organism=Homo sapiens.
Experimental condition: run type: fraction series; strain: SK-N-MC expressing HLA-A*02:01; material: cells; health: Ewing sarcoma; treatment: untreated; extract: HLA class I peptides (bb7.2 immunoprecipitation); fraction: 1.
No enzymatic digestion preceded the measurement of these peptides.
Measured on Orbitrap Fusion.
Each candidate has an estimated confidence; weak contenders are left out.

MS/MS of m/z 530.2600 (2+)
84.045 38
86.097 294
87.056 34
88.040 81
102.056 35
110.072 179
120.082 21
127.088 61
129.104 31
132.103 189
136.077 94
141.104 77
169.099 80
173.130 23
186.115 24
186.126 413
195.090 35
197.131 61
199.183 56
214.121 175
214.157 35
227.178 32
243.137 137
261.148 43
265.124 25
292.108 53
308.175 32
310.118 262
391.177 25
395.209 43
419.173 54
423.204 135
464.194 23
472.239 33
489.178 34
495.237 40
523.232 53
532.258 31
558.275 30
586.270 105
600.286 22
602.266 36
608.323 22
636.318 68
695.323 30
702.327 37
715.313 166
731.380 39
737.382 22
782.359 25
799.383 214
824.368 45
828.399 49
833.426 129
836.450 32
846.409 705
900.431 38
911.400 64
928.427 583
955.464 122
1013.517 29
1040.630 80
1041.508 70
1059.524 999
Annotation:
* 132.10 = y1
* 261.15 = y2
* 731.38 = y6
* 846.41 = y7
* 214.12 = b2
* 523.23 = b5
* 636.32 = b6
* 799.38 = b7
* 928.43 = b8
* 243.14 = y2-H2O
* 828.40 = y7-H2O
* 782.36 = b7-NH3
* 911.40 = b8-NH3
* 87.06 = a1
* 186.13 = a2
* 495.24 = a5
* 608.32 = a6
* 900.43 = a8
* 1059.52 = p
* 195.09 = internal GH
* 308.18 = internal GHL
* 310.12 = internal DGH
* 423.20 = internal DGHL
* 84.05 = imm. E-H2O
* 86.10 = imm. L/I
* 88.04 = imm. D
* 102.06 = imm. E
* 110.07 = imm. H
* 136.08 = imm. Y
Possible identities:
* NVDGHLYEL - firm
Chemical formula: C47H70N12O16
Bonds covered: 6 of 8
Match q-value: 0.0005
Source protein: Ubiquitin carboxyl-terminal hydrolase isozyme L1 (UCHL1, P09936)
Residues: 167-175
Taxon: Homo sapiens
Residues whose order the peaks leave open: N1-V2, G4-H5